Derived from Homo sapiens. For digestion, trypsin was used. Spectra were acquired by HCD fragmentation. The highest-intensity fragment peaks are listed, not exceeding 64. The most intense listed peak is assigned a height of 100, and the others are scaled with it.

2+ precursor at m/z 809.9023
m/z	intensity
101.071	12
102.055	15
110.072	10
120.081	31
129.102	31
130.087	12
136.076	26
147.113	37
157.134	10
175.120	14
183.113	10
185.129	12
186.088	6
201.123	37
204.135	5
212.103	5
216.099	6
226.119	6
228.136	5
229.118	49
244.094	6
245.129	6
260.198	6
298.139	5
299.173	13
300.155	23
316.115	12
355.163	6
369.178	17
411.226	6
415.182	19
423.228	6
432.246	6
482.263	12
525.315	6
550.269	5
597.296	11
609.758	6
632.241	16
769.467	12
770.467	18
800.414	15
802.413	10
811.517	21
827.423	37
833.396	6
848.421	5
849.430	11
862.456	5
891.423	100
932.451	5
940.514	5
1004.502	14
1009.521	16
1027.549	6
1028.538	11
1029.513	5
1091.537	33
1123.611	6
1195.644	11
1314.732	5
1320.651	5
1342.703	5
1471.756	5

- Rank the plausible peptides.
  VEADLSLPSM(ox)QGDLK
Confidence: 0.90

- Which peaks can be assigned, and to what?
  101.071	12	imm(Q)
102.055	15	imm(E)
110.072	10	n/a
120.081	31	n/a
129.102	31	y1-H2O
130.087	12	y1-NH3
136.076	26	n/a
147.113	37	y1
157.134	10	n/a
175.120	14	n/a
183.113	10	n/a
185.129	12	n/a
186.088	6	n/a
201.123	37	a2
204.135	5	n/a
212.103	5	n/a
216.099	6	n/a
226.119	6	n/a
228.136	5	n/a
229.118	49	b2
244.094	6	n/a
245.129	6	n/a
260.198	6	y2
298.139	5	n/a
299.173	13	n/a
300.155	23	b3
316.115	12	internal-EAD
355.163	6	n/a
369.178	17	n/a
411.226	6	n/a
415.182	19	b4
423.228	6	n/a
432.246	6	y4
482.263	12	n/a
525.315	6	n/a
550.269	5	n/a
597.296	11	n/a
609.758	6	n/a
632.241	16	n/a
769.467	12	n/a
770.467	18	n/a
800.414	15	n/a
802.413	10	n/a
811.517	21	n/a
827.423	37	y8-CH4SO
833.396	6	n/a
848.421	5	n/a
849.430	11	n/a
862.456	5	n/a
891.423	100	y8
932.451	5	n/a
940.514	5	y9-CH4SO
1004.502	14	y9
1009.521	16	n/a
1027.549	6	n/a
1028.538	11	n/a
1029.513	5	n/a
1091.537	33	y10
1123.611	6	n/a
1195.644	11	n/a
1314.732	5	n/a
1320.651	5	n/a
1342.703	5	n/a
1471.756	5	n/a

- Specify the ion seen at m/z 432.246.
  The m/z 432.246 peak is y4, meaning the last 4 residues (GDLK), charge 1+.